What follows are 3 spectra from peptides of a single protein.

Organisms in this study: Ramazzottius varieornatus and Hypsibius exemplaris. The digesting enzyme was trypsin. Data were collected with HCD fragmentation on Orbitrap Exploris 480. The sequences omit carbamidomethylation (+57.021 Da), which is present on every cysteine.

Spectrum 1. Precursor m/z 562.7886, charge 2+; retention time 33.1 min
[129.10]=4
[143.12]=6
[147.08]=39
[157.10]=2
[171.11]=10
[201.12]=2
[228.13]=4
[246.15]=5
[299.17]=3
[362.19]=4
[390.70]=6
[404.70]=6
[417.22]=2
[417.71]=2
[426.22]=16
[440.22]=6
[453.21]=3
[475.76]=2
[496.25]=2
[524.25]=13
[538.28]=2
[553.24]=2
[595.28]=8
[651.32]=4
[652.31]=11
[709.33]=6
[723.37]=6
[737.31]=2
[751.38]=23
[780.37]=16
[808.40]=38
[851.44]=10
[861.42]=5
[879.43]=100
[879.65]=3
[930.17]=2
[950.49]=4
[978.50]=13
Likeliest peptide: VESHAAGVGAVAG
Assignment confidence: high, 99%
Other candidates: none found
Fragment assignments: 129.10 is GV-CO internal, 143.12 is AV-CO internal, 147.08 is y2+, 157.10 is GV internal, 171.11 is AV internal, 201.12 is a2+, 228.13 is y3-H2O+, 246.15 is y3+, 299.17 is y4-H2O+, 404.70 is b9++, 440.22 is b10++, 453.21 is b4+, 496.25 is a5+, 524.25 is b5+, 595.28 is b6+, 652.31 is b7+, 751.38 is b8+, 808.40 is b9+, 851.44 is a10+, 861.42 is b10-H2O+, 879.43 is b10+, 978.50 is b11+

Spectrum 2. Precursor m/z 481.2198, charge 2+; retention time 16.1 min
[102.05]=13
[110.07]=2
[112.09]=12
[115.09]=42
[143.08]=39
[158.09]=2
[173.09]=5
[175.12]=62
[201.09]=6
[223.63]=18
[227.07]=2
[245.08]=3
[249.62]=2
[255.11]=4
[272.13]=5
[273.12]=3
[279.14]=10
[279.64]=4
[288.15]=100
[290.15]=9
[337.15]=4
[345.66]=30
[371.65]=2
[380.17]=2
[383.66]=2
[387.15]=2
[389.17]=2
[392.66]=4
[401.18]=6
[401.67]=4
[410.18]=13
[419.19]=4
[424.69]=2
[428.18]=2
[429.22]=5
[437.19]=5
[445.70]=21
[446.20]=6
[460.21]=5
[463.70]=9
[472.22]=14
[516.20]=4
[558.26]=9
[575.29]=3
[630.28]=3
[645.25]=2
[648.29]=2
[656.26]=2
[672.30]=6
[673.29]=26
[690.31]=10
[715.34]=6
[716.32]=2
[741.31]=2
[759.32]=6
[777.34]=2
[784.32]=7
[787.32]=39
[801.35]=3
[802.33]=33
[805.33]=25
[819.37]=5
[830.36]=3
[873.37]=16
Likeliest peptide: AAEDERDR
Assignment confidence: high, 99%
Other candidates: none found
Fragment assignments: 102.05 is E immonium, 112.09 is R-NH3 immonium, 115.09 is a2+, 143.08 is b2+, 158.09 is y1-NH3+, 173.09 is AE-CO internal, 175.12 is y1+, 201.09 is AE internal, 227.07 is ED-H2O internal, 245.08 is ED internal, 273.12 is y2-NH3+, 279.14 is y4-H2O++, 288.15 is y4++, 290.15 is y2+, 337.15 is y5-NH3++, 345.66 is y5++, 387.15 is b4+, 401.18 is y6-H2O++, 401.67 is y6-NH3++, 410.18 is y6++, 429.22 is y3-NH3+, 437.19 is y7-NH3++, 445.70 is y7++, 472.22 is precursor-H2O++, 516.20 is DERD internal, 558.26 is y4-NH3+, 575.29 is y4+, 672.30 is b6+, 673.29 is y5-NH3+, 690.31 is y5+, 759.32 is a7+, 787.32 is b7+, 801.35 is y6-H2O+, 802.33 is y6-NH3+, 819.37 is y6+, 873.37 is y7-NH3+

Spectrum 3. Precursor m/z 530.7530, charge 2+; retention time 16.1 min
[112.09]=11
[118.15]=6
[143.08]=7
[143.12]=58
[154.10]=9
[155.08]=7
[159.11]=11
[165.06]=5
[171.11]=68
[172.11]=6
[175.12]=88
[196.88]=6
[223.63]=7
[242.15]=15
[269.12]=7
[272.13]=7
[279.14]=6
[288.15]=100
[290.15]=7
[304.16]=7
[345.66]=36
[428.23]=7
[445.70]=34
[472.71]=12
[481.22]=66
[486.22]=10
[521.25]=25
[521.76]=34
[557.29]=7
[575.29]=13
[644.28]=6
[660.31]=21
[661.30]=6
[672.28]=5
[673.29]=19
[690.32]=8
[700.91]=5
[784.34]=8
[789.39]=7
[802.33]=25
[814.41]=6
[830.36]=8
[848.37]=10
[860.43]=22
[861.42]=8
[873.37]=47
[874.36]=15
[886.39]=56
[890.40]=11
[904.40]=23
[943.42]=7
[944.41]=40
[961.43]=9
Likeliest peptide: VAAEDERDR
Assignment confidence: high, 99%
Other candidates: none found
Fragment assignments: 112.09 is R-NH3 immonium, 143.08 is AA internal, 143.12 is a2+, 171.11 is b2+, 175.12 is y1+, 242.15 is b3+, 272.13 is y2-H2O+, 279.14 is y4-H2O++, 288.15 is y4++, 290.15 is y2+, 345.66 is y5++, 428.23 is y3-H2O+, 445.70 is y7++, 472.71 is y8-NH3++, 481.22 is y8++, 486.22 is b5+, 521.76 is precursor-H2O++, 557.29 is y4-H2O+, 575.29 is y4+, 673.29 is y5-NH3+, 690.32 is y5+, 802.33 is y6-NH3+, 873.37 is y7-NH3+, 886.39 is b8+, 890.40 is y7+, 943.42 is y8-H2O+, 944.41 is y8-NH3+, 961.43 is y8+

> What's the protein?
glycogenin glucosyltransferase (RvY_10136-1, A0A1D1VGA2, Ramazzottius varieornatus).

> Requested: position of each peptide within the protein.
VESHAAGVGAVAG (377-389), VAAEDERDR (452-460), AAEDERDR (453-460).

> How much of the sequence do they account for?
The sequence coverage is 22 of 722 residues, equal to 3%.